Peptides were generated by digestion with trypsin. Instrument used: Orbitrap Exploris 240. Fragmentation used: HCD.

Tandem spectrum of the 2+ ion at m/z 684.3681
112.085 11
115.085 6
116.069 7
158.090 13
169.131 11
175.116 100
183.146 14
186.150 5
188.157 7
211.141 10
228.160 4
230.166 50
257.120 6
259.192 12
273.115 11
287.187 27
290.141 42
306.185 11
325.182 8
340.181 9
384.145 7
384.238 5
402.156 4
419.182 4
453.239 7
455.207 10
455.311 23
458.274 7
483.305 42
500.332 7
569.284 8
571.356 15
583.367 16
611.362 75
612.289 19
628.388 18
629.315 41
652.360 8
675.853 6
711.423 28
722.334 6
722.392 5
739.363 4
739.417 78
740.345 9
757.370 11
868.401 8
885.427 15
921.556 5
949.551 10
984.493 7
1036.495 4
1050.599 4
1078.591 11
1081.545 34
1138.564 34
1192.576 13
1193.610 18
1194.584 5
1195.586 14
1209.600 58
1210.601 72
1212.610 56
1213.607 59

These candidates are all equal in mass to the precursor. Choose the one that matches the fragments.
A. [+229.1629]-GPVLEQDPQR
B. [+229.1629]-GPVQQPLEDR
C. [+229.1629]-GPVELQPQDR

Choose B, [+229.1629]-GPVQQPLEDR. Series b and y, matched ions: 7 for A, 15 for B and 9 for C.

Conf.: 0.99
Ions assigned: immonium R-NH3 112.085; y1-NH3 158.090; y1 175.116; PL-CO internal 183.146; PL internal 211.141; tag ion 230.166; QQ internal 257.120; a1 259.192; y2-NH3 273.115; b1 287.187; y2 290.141; PVQ internal 325.182; PLE internal 340.181; b2 384.238; y3-NH3 402.156; y3 419.182; PVQQ internal 453.239; PLED internal 455.207; a3 455.311; b3 483.305; a4 583.367; b4 611.362; y5-NH3 612.289; y5 629.315; precursor-NH3^2 675.853; a5 711.423; b5-NH3 722.392; y6-H2O 739.363; b5 739.417; y6-NH3 740.345; y6 757.370; y7-NH3 868.401; y7 885.427; a7 921.556; b7 949.551; y8 984.493; a8 1050.599; b8 1078.591; y9 1081.545; b9 1193.610